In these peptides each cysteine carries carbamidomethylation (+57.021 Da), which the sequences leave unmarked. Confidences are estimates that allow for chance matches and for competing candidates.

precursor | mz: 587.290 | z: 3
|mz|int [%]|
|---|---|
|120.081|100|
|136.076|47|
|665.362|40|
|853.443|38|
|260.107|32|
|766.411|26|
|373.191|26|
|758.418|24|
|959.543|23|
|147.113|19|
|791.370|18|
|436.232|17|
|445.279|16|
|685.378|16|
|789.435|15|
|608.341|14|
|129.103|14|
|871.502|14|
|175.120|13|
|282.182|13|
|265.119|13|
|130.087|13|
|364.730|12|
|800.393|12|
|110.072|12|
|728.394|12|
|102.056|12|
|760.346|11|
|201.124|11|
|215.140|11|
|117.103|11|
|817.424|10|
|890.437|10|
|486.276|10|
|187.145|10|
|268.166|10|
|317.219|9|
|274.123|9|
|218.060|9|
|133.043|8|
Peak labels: 147.113 (y1+); 317.219 (y3+); 445.279 (y5+); 608.341 (y6+); 665.362 (y7+); 766.411 (y8+); 853.443 (y9+); 260.107 (b2+); 373.191 (b3+); 486.276 (b4+); 760.346 (b7+); 129.103 (y1-H2O+); 130.087 (y1-NH3+); 218.060 (int(GC)); 274.123 (int(CL)); 120.081 (immonium F); 133.043 (immonium C(cam)); 136.076 (immonium Y)
Candidate peptides:
  VCLIGCGFSTGYGAAVK (99%)
Modifications: only the fixed ones; Formula: C77H122N20O23S2; Theoretical neutral mass: 1758.8433 Da; Backbone bonds with an ion: 11 of 16; Source protein: All-trans-retinol dehydrogenase [NAD(+)] ADH7 (ADH7, P40394); Protein positions: 181-197; Measured neutral mass: 1758.848 Da; Residues whose order the peaks leave open: V1-C2, G5-G7, G13-A14, A15-V16

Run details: Material from Homo sapiens was analysed. Recorded for this sample: material: stimulated saliva; extract: LysC and trypsin digest; method: nano-LC C18 reversed phase, Q Exactive HF, top12 DDA HCD. Protease used: trypsin. The fragments were produced by HCD.